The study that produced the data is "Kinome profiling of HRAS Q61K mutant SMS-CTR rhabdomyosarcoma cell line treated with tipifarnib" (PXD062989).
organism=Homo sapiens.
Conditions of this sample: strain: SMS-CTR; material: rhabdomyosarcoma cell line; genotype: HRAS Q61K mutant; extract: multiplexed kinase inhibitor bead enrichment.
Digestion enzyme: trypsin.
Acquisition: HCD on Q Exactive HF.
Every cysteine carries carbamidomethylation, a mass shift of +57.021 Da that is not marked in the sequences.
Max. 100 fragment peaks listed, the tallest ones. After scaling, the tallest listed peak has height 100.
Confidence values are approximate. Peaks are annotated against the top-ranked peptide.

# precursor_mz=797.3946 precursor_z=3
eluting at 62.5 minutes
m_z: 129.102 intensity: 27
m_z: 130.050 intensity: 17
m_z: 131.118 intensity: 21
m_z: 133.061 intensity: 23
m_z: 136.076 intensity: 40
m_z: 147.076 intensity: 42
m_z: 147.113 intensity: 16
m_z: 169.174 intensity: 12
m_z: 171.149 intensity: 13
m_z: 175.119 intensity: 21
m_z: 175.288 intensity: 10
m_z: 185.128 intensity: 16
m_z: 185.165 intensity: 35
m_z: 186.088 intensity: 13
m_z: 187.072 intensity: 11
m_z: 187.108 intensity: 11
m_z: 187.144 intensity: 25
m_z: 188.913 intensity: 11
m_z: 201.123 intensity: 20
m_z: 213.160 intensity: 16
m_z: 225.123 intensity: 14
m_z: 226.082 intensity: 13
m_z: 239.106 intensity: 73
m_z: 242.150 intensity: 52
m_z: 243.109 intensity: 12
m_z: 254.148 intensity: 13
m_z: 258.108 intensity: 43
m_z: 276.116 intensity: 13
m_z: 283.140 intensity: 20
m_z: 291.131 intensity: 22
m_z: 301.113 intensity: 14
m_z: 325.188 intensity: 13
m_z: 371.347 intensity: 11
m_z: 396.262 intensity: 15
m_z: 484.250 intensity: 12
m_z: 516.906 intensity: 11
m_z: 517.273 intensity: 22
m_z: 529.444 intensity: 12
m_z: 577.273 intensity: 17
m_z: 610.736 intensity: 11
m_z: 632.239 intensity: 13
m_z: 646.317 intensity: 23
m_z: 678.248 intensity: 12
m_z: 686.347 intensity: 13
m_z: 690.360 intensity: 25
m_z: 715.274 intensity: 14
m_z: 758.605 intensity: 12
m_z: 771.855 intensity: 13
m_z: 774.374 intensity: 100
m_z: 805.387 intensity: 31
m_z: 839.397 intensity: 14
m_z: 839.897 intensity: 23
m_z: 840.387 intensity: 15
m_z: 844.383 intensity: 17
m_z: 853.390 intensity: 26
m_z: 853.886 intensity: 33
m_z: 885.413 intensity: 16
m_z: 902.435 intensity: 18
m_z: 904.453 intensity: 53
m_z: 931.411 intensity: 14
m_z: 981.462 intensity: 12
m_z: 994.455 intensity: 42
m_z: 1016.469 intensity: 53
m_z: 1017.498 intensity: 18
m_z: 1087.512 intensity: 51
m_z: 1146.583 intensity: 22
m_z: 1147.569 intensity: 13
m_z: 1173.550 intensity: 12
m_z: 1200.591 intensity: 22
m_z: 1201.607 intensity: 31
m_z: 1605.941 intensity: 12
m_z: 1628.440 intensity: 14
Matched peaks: 774.37: y7, 1016.47: y9, 242.15: b2, 1087.51: y10, 258.11: int(GAE), 646.32: y5, 517.27: y4, 1200.59: y11, 175.12: y1, 902.44: y8, 885.41: y8-NH3, 225.12: b2-NH3, 325.19: b3-H2O, 1173.55: b12-NH3
Sequence: LQTVTGSGMSEVIANQGAENVER
Confidence: 0.90
Modifications: none | Chemical formula: C97H164N30O38S | Precursor error: +3.2 ppm | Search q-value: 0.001 | Source protein: Exportin-T (XPOT, O43592) | Position in protein: 802-824 | Specificity: one end was not made by the enzyme | Stretches of unproven order: L1-Q2, T3-V12, G17-A18, N20-E22